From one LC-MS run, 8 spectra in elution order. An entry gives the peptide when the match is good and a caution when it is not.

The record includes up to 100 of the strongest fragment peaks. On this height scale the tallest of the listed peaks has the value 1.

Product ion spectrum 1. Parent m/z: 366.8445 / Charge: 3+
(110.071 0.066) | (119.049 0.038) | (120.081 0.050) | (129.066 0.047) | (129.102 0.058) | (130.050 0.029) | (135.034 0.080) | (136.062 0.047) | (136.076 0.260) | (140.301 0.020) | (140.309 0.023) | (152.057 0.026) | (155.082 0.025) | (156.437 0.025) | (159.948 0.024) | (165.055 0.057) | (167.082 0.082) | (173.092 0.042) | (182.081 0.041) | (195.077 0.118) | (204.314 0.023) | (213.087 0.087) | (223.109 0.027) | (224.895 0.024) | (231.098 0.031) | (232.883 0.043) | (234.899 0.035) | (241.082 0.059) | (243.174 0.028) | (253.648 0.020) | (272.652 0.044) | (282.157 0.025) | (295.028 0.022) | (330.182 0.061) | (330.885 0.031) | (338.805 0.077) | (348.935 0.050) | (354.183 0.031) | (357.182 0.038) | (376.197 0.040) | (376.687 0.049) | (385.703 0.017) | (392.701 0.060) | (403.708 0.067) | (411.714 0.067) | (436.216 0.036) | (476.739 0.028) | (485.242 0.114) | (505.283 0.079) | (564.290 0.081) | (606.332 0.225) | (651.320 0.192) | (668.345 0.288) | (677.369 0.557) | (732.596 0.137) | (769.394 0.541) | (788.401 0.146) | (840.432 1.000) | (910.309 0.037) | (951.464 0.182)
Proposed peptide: EEATSSRRY 98%
Precursor error: +1.4 ppm; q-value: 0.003
Fragment ions: Y immonium = 136.076 | internal AT-H2O = 155.082 | internal AT = 173.092 | y1 = 182.081 | a2 = 231.098 | b2-H2O = 241.082 | y4-H2O 2+ = 282.157 | y6-H2O 2+ = 376.197 | y6-NH3 2+ = 376.687 | y7-H2O 2+ = 411.714 | y8 2+ = 485.242 | y4-NH3 = 564.290 | y5-NH3 = 651.320 | y5 = 668.345 | y6 = 769.394 | y7 = 840.432 | y8-H2O = 951.464

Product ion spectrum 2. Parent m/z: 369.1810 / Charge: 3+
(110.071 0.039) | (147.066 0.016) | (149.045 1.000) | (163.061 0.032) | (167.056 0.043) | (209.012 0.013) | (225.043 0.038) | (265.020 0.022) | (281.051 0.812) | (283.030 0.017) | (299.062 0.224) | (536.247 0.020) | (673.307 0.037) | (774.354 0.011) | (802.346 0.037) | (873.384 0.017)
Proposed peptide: [Gln->pyro-Glu]-QTVHSEAHTL 40%
Fragment ions: H immonium = 110.071 | b5 = 536.247 | b8 = 873.384

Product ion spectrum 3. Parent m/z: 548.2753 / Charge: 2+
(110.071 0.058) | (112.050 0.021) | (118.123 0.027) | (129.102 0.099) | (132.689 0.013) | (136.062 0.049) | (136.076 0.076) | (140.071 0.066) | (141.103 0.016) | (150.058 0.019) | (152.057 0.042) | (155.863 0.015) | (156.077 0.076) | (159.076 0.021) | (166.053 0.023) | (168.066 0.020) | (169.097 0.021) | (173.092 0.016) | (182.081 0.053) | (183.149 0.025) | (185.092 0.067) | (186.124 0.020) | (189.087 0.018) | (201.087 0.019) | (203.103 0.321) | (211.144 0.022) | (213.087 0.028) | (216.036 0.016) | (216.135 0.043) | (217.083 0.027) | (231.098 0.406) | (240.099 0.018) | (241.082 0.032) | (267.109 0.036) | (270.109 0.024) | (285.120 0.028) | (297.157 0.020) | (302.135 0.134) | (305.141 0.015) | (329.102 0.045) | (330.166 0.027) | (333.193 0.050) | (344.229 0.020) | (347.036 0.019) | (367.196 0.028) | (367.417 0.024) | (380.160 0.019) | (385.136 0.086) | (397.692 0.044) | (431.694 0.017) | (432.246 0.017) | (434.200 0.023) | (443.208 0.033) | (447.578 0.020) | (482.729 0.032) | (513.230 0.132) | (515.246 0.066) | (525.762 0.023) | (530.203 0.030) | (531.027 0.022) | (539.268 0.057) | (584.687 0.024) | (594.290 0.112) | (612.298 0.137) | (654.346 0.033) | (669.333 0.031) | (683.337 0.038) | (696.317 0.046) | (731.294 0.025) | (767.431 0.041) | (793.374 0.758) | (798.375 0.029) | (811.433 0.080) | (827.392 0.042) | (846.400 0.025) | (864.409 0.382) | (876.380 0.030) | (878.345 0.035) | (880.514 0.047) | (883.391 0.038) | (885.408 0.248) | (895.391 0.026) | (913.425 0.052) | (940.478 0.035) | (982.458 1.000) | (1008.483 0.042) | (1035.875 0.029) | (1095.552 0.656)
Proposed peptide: LPSELRDEH 85%
Precursor error: +0.4 ppm; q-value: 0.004
Fragment ions: H immonium = 110.071 | y1 = 156.077 | a2 = 183.149 | b2 = 211.144 | y2-H2O = 267.109 | y2 = 285.120 | internal SEL = 330.166 | y7-H2O 2+ = 434.200 | y7 2+ = 443.208 | y8-H2O 2+ = 482.729 | precursor-H2O 2+ = 539.268 | y5 = 669.333 | y6 = 798.375 | b7 = 811.433 | y7 = 885.408 | b8 = 940.478 | y8 = 982.458

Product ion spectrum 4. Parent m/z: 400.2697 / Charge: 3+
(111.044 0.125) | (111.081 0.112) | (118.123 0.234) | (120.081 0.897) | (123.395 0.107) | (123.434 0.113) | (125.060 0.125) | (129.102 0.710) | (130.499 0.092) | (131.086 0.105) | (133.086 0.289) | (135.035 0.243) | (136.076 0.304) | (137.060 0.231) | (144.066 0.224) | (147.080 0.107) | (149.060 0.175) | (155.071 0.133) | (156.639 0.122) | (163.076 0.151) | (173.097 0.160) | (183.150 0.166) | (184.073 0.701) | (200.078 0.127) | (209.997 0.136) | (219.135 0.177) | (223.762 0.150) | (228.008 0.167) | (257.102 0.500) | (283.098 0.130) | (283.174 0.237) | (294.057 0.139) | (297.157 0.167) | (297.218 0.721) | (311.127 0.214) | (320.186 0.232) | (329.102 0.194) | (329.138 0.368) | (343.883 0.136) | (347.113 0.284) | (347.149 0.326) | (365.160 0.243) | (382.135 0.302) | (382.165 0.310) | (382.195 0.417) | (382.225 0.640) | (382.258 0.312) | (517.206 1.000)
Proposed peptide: none found

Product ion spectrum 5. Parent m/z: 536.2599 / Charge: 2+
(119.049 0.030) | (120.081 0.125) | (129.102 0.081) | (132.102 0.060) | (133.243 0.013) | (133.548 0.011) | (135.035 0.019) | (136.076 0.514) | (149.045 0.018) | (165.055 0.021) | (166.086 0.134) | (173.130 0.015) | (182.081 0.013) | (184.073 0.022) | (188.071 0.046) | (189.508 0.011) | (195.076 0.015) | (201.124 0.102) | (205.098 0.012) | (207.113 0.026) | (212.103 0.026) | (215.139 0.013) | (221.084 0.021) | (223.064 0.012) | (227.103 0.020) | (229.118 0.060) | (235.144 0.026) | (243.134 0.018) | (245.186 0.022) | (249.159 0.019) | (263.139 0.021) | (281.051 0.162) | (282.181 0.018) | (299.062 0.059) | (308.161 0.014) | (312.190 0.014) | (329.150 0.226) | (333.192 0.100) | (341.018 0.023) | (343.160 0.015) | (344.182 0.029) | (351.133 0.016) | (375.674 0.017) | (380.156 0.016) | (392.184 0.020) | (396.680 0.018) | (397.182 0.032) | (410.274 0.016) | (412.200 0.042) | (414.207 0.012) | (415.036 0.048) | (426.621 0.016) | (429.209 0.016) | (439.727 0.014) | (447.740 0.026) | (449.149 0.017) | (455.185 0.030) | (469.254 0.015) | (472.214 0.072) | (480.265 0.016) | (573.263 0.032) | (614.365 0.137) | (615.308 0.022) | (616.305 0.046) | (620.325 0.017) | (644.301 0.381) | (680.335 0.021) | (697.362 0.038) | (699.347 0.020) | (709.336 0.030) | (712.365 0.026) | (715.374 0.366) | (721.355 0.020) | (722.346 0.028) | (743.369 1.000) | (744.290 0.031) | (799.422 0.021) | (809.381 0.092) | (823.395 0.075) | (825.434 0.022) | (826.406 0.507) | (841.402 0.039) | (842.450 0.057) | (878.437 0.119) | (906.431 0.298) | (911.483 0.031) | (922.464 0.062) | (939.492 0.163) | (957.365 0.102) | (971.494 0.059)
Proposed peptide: no confident match

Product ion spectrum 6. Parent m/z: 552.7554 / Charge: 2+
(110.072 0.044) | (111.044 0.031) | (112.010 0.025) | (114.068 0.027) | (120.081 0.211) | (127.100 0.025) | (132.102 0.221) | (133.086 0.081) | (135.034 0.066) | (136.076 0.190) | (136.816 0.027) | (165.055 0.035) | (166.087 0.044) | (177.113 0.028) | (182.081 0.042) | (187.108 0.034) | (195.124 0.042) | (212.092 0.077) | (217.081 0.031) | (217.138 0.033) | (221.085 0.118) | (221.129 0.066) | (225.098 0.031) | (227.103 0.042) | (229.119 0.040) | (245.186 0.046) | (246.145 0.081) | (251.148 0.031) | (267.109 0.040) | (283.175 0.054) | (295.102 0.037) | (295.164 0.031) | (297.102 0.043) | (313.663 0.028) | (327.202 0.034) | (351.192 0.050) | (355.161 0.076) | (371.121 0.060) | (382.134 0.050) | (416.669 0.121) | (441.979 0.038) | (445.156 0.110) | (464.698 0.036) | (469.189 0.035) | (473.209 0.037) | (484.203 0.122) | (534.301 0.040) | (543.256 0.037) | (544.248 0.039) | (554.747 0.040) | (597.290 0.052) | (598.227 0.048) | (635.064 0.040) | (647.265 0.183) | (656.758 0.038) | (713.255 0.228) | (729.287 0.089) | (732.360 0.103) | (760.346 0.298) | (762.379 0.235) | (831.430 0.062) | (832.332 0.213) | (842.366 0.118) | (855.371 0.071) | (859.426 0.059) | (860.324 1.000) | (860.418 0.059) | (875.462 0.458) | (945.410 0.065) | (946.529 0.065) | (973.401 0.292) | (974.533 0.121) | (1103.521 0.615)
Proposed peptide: MAEHEDFLL 85%
Precursor error: +0.5 ppm; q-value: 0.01
Fragment ions: H immonium = 110.072 | F immonium = 120.081 | y1 = 132.102 | y2 = 245.186 | internal HED = 382.134 | b4 = 469.189 | b5 = 598.227 | b6 = 713.255 | a7 = 832.332 | b7 = 860.324 | a8 = 945.410 | b8 = 973.401

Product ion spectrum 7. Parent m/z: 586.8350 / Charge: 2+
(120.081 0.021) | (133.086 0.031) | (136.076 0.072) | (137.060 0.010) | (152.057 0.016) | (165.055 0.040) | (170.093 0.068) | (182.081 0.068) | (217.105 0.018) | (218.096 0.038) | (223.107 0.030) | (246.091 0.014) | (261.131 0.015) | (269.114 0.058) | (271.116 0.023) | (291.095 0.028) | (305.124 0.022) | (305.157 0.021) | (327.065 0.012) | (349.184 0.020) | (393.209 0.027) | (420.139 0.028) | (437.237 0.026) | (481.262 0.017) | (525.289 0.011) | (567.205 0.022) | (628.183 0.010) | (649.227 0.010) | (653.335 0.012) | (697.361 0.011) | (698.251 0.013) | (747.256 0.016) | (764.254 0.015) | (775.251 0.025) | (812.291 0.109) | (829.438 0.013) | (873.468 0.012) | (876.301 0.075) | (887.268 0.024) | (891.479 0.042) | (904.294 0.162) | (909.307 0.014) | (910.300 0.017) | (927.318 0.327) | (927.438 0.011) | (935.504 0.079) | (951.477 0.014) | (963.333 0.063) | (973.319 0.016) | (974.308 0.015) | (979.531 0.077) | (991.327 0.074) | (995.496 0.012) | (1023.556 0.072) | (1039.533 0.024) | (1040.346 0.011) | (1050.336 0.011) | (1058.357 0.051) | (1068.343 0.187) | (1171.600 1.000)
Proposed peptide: unidentified

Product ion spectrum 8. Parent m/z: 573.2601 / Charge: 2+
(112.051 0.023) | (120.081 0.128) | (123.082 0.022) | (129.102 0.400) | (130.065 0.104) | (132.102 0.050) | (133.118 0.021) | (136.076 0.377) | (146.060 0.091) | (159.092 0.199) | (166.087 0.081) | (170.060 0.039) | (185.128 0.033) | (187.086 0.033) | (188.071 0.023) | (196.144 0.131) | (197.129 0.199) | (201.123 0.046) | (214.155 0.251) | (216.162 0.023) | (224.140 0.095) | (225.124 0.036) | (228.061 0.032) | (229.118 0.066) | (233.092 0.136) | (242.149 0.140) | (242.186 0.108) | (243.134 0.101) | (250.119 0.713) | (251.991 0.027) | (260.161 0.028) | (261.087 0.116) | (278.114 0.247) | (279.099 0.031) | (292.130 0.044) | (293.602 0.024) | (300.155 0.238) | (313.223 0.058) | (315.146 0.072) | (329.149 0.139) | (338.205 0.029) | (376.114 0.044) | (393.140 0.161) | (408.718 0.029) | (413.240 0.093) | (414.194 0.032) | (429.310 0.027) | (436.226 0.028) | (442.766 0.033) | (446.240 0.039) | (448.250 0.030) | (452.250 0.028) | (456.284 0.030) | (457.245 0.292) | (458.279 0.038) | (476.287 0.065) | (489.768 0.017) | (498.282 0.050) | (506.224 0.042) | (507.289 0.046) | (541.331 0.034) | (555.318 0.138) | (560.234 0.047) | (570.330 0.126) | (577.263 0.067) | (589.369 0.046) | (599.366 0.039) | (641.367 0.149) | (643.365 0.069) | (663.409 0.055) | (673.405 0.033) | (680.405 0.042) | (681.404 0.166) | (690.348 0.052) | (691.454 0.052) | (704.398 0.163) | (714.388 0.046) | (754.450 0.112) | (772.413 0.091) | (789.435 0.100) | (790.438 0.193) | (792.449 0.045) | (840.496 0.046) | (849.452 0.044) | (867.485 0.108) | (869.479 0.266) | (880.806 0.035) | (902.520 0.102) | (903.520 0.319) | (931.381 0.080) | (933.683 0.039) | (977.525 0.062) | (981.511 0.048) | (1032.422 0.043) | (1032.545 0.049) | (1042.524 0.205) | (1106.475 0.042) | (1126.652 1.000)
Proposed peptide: LEGNPENPEF 60%
Fragment ions: F immonium = 120.081 | y1 = 166.087 | b2-H2O = 225.124 | b2 = 243.134 | b3 = 300.155 | b4 = 414.194 | y4 = 506.224 | y9 = 1032.422
Probably mixed in: NYDLALKYF (2+, m/z 573.80): b2 = 278.114 | y2 = 329.149 | b3 = 393.140 | y3 = 457.245 | y4 = 570.330 | b5 = 577.263 | y5 = 641.367 | b6 = 690.348 | y6 = 754.450 | y7 = 869.479 | y8 = 1032.545

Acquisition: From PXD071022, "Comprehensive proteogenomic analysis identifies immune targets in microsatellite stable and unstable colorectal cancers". The biological material was derived from Homo sapiens. Sample details: material: primary tumor tissue (rectum); clinical group: rectum adenocarcinoma; extract: HLA class I peptides (W6/32 immunoprecipitation). Peptides analyzed as is, no protease digest. MS used: Orbitrap Ascend.